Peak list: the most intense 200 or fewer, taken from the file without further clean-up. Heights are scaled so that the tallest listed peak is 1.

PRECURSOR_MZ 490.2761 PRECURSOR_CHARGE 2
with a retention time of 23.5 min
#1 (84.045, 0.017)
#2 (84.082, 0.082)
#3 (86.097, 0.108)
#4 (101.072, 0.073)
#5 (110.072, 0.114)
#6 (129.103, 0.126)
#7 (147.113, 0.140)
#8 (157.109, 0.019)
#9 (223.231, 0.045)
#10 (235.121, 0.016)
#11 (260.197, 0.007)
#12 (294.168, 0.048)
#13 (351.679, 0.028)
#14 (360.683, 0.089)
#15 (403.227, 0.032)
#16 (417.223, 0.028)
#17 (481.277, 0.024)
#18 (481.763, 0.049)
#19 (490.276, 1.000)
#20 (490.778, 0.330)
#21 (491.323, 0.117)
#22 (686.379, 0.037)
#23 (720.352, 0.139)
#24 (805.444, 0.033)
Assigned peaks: {"147.113": "y(1) +K", "260.197": "y(2) +L", "686.379": "y(6)", "294.168": "b(2) +RH", "720.352": "b(6)", "360.683": "b(6)++", "417.223": "b(7)++ +L", "129.103": "y(1)-H2O", "805.444": "y(7)-H2O", "403.227": "y(7)-H2O++", "351.679": "b(6)-H2O++", "481.277": "precursor-H2O++", "481.763": "precursor-NH3++", "490.276": "precursor++", "235.121": "int(HP)", "84.045": "immonium Q-NH3", "84.082": "immonium K-NH3", "86.097": "immonium L/I", "101.072": "immonium Q", "110.072": "immonium H", "490.778": "precursor++ iso1"}
Proposed peptides: {"RHPQSNLK": "90%"}
Modifications: none
Monoisotopic mass: 978.5359 Da
Backbone bonds with an ion: 3 of 7
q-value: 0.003
Neutral mass: 978.538 Da
Residues whose order the peaks leave open: R1-H2, P3-N6

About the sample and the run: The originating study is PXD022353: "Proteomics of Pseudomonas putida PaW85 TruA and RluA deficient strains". Origin (species): Pseudomonas putida KT2440. Sample conditions: strain: PaW85 (KT2440 isogenic); material: whole cells; genotype: wild type; medium: M9 glucose + casamino acids; time: mid-log phase. The digestion used trypsin. The experiment used LTQ Orbitrap XL as its mass spectrometer.